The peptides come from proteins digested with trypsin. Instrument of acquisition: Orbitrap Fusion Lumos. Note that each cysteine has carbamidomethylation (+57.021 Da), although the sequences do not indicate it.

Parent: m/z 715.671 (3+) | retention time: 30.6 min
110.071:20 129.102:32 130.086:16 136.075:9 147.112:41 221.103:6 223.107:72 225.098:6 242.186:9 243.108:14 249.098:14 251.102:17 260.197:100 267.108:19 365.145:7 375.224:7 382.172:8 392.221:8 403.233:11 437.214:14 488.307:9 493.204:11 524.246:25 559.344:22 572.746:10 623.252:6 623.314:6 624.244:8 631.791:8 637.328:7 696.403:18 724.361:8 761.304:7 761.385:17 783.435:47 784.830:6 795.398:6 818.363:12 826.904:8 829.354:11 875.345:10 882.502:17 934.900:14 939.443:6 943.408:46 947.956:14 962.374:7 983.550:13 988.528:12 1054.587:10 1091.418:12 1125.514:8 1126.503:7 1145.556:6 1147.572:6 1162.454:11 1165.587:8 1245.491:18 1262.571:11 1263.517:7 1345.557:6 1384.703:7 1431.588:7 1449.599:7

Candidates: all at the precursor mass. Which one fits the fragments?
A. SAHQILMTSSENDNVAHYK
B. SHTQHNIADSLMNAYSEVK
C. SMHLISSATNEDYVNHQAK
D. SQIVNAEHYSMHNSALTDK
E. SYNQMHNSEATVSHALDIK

It is E, SYNQMHNSEATVSHALDIK.

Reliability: secure
Annotation: immonium H = 110.071 | y1-H2O = 129.102 | y1-NH3 = 130.086 | immonium Y = 136.075 | y1 = 147.112 | a2 = 223.107 | int SH = 225.098 | y2-H2O = 242.186 | int NQ = 243.108 | b2 = 251.102 | y2 = 260.197 | b3 = 365.145 | y3 = 375.224 | y7^2 = 392.221 | int HALD = 437.214 | y4 = 488.307 | b4 = 493.204 | y5 = 559.344 | b11-H2O^2 = 623.252 | b5 = 624.244 | y6 = 696.403 | b6 = 761.304 | y14^2 = 761.385 | y7 = 783.435 | b14-H2O^2 = 784.830 | y15^2 = 826.904 | b15^2 = 829.354 | b7 = 875.345 | y8 = 882.502 | b17-NH3^2 = 934.900 | y17-NH3^2 = 939.443 | b17^2 = 943.408 | y17^2 = 947.956 | b8 = 962.374 | y9 = 983.550 | y10 = 1054.587 | b9 = 1091.418 | b10 = 1162.454 | b11-H2O = 1245.491 | b12-NH3 = 1345.557 | y13 = 1384.703 | b13-H2O = 1431.588 | b13 = 1449.599